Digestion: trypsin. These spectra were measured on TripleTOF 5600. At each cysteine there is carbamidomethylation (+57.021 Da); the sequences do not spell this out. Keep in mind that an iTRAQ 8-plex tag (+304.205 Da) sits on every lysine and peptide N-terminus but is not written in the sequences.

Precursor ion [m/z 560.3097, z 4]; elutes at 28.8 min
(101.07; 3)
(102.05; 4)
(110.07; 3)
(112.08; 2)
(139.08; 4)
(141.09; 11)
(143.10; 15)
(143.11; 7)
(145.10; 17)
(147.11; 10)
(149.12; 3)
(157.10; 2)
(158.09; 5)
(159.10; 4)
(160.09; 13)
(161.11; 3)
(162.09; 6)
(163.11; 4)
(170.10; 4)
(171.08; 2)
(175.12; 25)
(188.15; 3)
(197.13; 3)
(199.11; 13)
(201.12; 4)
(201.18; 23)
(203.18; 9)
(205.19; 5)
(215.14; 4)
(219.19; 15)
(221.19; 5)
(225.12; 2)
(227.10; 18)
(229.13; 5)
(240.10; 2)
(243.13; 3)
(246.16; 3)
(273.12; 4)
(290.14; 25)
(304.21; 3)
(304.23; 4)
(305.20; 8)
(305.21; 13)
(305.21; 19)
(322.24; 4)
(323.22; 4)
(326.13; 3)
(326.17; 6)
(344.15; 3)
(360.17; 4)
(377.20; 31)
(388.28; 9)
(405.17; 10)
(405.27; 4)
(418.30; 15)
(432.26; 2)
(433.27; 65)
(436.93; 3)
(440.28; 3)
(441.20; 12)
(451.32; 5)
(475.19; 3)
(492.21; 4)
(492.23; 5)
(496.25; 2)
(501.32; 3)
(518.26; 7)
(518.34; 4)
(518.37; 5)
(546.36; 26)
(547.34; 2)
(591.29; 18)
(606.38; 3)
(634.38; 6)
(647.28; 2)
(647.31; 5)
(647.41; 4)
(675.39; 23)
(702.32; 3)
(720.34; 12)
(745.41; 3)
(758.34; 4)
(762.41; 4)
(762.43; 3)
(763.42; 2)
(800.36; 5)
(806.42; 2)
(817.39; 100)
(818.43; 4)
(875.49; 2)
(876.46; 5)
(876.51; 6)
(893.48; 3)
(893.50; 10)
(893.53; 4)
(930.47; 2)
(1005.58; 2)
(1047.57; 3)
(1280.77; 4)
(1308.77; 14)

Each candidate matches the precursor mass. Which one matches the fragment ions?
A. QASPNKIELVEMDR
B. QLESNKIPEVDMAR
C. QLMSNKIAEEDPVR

B = QLESNKIPEVDMAR.

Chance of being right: 0.99
Fragment ions:
ion	m/z
y1 +R	175.12
y2 +A	246.16
y3 +M	377.20
y4 +D	492.23
y5 +V	591.29
y6 +E	720.34
y7 +P	817.39
y8 +I	930.47
b1 +Q	433.27
b2 +L	546.36
b3 +E	675.39
b4 +S	762.43
b5 +N	876.46
b6 +K	1308.77
y2-NH3	229.13
y3-NH3	360.17
y4-NH3	475.19
y6-H2O	702.32
y7-NH3	800.36
b4-NH3	745.41
a2	518.37
a3	647.41
a6	1280.77
int PE-CO	199.11
int LE-CO	215.14
int LE-H2O	225.12
int PE	227.10
int LE	243.13
int PEV	326.17
int PEVD	441.20
int SNK	634.38
int ESNK	763.42
E immonium	102.05
intact tag	305.21